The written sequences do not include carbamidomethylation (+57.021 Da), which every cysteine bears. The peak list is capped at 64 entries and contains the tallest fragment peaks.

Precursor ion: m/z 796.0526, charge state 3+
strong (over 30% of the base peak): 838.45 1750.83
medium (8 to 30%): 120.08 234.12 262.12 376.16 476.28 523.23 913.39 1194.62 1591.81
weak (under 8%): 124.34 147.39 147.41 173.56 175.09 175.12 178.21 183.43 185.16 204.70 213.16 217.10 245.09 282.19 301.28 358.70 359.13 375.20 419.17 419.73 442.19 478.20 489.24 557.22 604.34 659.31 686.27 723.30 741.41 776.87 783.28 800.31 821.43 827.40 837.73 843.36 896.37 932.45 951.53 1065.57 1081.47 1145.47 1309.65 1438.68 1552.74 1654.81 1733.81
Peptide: NFNFLPTNEDENIPHQTVTR
Match probability: 0.99
Monoisotopic mass: 2385.1349 Da; Precursor error: +0.4 ppm; Explained intensity: 80%; Bonds covered: 16 of 19; Protein: TGF-beta-activated kinase 1 and MAP3K7-binding protein 1-like (LOC113494824, A0A7E5VLN6); Precursor neutral mass: 2385.136 Da
Annotated peaks: 175.12 is y1; 476.28 is y4; 604.34 is y5; 741.41 is y6; 838.45 is y7; 419.73 is y7^2; 951.53 is y8; 1065.57 is y9; 1194.62 is y10; 1309.65 is y11; 1438.68 is y12; 1552.74 is y13; 776.87 is y13^2; 827.40 is y14^2; 1750.83 is y15; 932.45 is y16^2; 262.12 is b2; 376.16 is b3; 523.23 is b4; 821.43 is y7-NH3; 1733.81 is y15-NH3; 245.09 is b2-NH3; 359.13 is b3-NH3; 234.12 is a2; 375.20 is NFL internal; 442.19 is PTNE internal; 557.22 is PTNED internal; 686.27 is PTNEDE internal; 120.08 is immonium F

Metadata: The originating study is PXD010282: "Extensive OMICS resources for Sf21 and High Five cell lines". Species in the dataset: Spodoptera frugiperda and Trichoplusia ni. Recorded for this sample: strain: High Five; material: cells; extract: tryptic peptides, high pH reversed-phase prefractionated; method: MaxQuant Andromeda peak list, HCD FTMS. The proteins were cleaved with trypsin. Note that fragments of known charge are reported as if singly charged.